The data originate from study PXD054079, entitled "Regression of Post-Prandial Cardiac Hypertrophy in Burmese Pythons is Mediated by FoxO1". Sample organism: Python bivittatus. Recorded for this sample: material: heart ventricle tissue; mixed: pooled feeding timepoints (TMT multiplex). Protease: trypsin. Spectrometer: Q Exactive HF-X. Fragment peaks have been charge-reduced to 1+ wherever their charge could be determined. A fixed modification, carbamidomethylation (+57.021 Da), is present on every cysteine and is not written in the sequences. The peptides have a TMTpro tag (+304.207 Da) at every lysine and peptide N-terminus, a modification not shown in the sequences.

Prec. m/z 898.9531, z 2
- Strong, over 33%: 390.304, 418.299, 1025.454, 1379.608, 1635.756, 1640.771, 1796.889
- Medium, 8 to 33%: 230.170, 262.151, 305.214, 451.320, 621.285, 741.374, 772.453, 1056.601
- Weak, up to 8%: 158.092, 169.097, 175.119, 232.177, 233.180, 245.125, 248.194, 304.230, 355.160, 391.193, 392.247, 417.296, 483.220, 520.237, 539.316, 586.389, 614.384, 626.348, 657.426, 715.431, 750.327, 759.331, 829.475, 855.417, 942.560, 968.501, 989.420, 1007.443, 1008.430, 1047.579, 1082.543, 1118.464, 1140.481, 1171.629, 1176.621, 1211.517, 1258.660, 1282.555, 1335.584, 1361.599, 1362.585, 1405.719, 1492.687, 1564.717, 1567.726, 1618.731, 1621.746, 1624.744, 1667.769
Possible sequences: {"LPAADQFETEESR": "almost certain"}
PTMs: only the fixed ones; Molecular formula: C71[13C]7H122N18[15N]2O28; Calculated mass: 1795.8913 Da; Mass error: +0.2 ppm; Intensity explained: 67%; Bonds covered: 11 of 12; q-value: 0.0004; Measured neutral mass: 1795.892 Da; Stretches of unproven order: Q6-F7
Peak labels: 175.119 [y1] | 262.151 [y2] | 391.193 [y3] | 520.237 [y4] | 621.285 [y5] | 750.327 [y6] | 1025.454 [y8] | 1140.481 [y9] | 1211.517 [y10] | 1282.555 [y11] | 1379.608 [y12] | 418.299 [b1] | 586.389 [b3] | 657.426 [b4] | 772.453 [b5] | 1047.579 [b7] | 1176.621 [b8] | 158.092 [y1-17] | 245.125 [y2-17] | 1007.443 [y8-18] | 1008.430 [y8-17] | 1361.599 [y12-18] | 1362.585 [y12-17] | 390.304 [a1] | 1796.889 [parent] | 169.097 [int(PA)] | 355.160 [int(PAAD)] | 483.220 [int(PAADQ)] | 305.214 [tag ion]